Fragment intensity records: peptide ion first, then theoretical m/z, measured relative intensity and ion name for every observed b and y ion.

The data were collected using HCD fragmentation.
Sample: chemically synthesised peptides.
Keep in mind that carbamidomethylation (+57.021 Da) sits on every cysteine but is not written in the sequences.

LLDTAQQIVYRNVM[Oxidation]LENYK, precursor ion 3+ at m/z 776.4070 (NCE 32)
147.113 250 y1
227.175 350 b2
310.176 290 y2
342.202 180 b3
424.219 270 y3
443.250 50 b4
514.287 50 b5
553.262 180 y4
666.346 130 y5
673.332 120 y10++
722.866 160 y11++
770.404 50 b7
779.408 130 y12++
843.438 250 y13++
907.467 240 y14++
942.985 220 y15++
993.509 300 y16++
1051.023 999 y17++
1107.565 310 y18++

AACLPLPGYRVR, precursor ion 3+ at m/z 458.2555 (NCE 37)
143.081 140 b2
175.119 160 y1
274.187 20 y2
303.112 250 b3
374.217 999 y6++
430.759 170 y7++
479.285 709 y8++
535.827 200 y9++
615.842 90 y10++
650.373 30 y5
651.361 30 y11++
747.426 639 y6
860.510 60 y7
957.563 140 y8

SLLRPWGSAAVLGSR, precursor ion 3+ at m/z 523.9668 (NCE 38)
175.119 250 y1
201.123 160 b2
216.632 30 y4++
262.151 50 y2
266.166 10 y5++
319.172 679 y3
405.735 30 b7++
432.257 999 y4
449.251 90 b8++
470.309 120 b4
484.769 80 b9++
520.288 40 b10++
531.325 480 y5
550.796 30 y11++
602.362 390 y6
628.847 90 y12++
673.399 310 y7
685.389 609 y13++
698.391 10 b14++
741.931 30 y14++
753.441 30 b6
760.431 40 y8
810.462 90 b7
817.453 80 y9
897.494 120 b8
968.531 160 b9
1003.532 20 y10
1039.568 210 b10
1100.585 100 y11
1138.637 40 b11

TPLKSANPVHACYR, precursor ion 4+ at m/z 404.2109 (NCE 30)
175.119 110 y1
199.108 70 b2
285.129 40 y4++
301.482 200 y7+++
312.192 20 b3
338.182 130 y2
353.658 829 y5++
403.192 130 y6++
434.884 160 y11+++
451.719 789 y7++
472.579 140 y12+++
498.213 280 y3
504.930 220 y13+++
508.740 170 y8++
523.293 20 b10++
527.319 10 b5
544.259 80 y9++
569.250 739 y4
587.775 599 y10++
598.356 40 b6
651.822 490 y11++
706.309 999 y5
712.399 20 b7
805.377 100 y6
902.430 290 y7
1016.473 30 y8
1087.510 20 y9
1174.542 40 y10

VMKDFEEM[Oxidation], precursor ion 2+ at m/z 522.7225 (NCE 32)
166.053 999 y1
231.116 60 b2
295.096 80 y2
359.211 10 b3
375.678 20 b6++
424.138 10 y3
474.238 100 b4
571.207 40 y4
621.307 50 b5
686.234 20 y5
750.349 250 b6
814.329 400 y6
879.392 40 b7
945.369 260 y7

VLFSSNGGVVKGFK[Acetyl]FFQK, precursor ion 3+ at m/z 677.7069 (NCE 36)
147.113 430 y1
213.160 659 b2
275.171 240 y2
422.240 549 y3
536.303 80 y8++
569.308 290 y4
585.837 80 y9++
692.393 70 y12++
739.414 110 y5
749.414 310 y13++
792.930 270 y14++
836.446 490 y15++
886.482 100 y6
909.981 430 y16++
943.504 999 y7
1071.599 559 y8
1170.667 380 y9
1326.757 60 y11
1383.778 110 y12

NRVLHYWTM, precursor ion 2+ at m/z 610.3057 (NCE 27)
150.058 60 y1
251.106 310 y2
271.151 40 b2
310.685 340 b5++
370.220 60 b3
392.217 739 b6++
437.185 170 y3
483.304 270 b4
485.256 939 b7++
535.780 949 b8++
553.284 20 y8++
600.249 60 y4
620.363 849 b5
737.308 120 y5
783.426 999 b6
850.392 10 y6
949.460 30 y7
969.505 250 b7
1070.553 20 b8

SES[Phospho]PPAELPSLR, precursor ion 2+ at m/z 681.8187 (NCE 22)
175.119 50 y1
217.082 70 b2
375.235 20 y3
384.080 120 b3
441.756 40 y8++
472.288 589 y4
490.282 999 y9++
573.781 180 y10++
585.372 250 y5
649.223 30 b6
714.414 110 y6
778.266 20 b7
785.452 60 y7
882.504 220 y8
891.350 70 b8
979.557 200 y9
1146.555 50 y10
1188.518 20 b11

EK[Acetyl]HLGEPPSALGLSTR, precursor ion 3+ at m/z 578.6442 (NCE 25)
276.167 20 y2
300.155 20 b2
323.698 80 y6++
363.199 120 y3
368.685 30 b6++
417.211 270 b7++
437.214 50 b3
451.259 90 y9++
465.738 100 b8++
476.283 150 y4
499.785 929 y10++
509.254 140 b9++
533.304 999 y5
544.772 380 b10++
550.298 50 b4
601.314 190 b11++
607.320 40 b5
629.825 120 b12++
646.388 280 y6
686.367 30 b13++
717.425 130 y7
717.889 20 y14++
736.362 490 b6
804.457 180 y8
833.415 50 b7
901.510 180 y9
998.563 20 y10
1017.500 30 b9
1088.537 150 b10

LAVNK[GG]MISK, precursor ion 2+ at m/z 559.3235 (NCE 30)
147.113 240 y1
185.128 749 b2
234.145 390 y2
284.197 90 b3
347.229 150 y3
398.240 30 b4
417.729 100 y6++
467.263 430 y7++
478.269 230 y4
502.781 220 y8++
640.378 40 b5
720.407 290 y5
771.418 100 b6
834.450 999 y6
884.502 90 b7
933.519 849 y7
971.534 20 b8
1004.556 390 y8

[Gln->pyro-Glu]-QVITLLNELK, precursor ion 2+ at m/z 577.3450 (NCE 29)
147.113 90 y1
211.108 40 b2
260.197 120 y2
324.192 160 b3
365.229 20 y6++
389.239 60 y3
415.753 60 y7++
425.239 440 b4
472.295 60 y8++
503.282 420 y4
538.324 80 b5
616.366 999 y5
651.408 20 b6
729.451 609 y6
830.498 779 y7
894.493 50 b8
943.582 50 y8

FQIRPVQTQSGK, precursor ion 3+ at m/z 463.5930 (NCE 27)
147.113 20 y1
204.134 30 y2
273.163 20 b4++
276.134 150 b2
291.166 50 y3
419.225 10 y4
435.253 20 b7++
500.780 110 y9++
520.273 70 y5
545.319 10 b4
557.322 999 y10++
621.352 370 y11++
648.331 20 y6
741.441 20 b6
844.452 30 y8

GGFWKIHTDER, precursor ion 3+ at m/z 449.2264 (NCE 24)
115.050 80 b2
175.119 60 y1
260.622 30 y4++
262.119 80 b3
304.162 490 y2
329.151 120 y5++
385.693 80 y6++
413.722 170 b7++
419.188 80 y3
448.198 50 b4
449.741 460 y7++
464.245 40 b8++
520.236 330 y4
521.759 220 b9++
542.780 999 y8++
576.293 20 b5
586.280 30 b10++
616.315 250 y9++
644.825 20 y10++
657.295 140 y5
689.377 70 b6
770.379 130 y6
826.436 10 b7
898.474 20 y7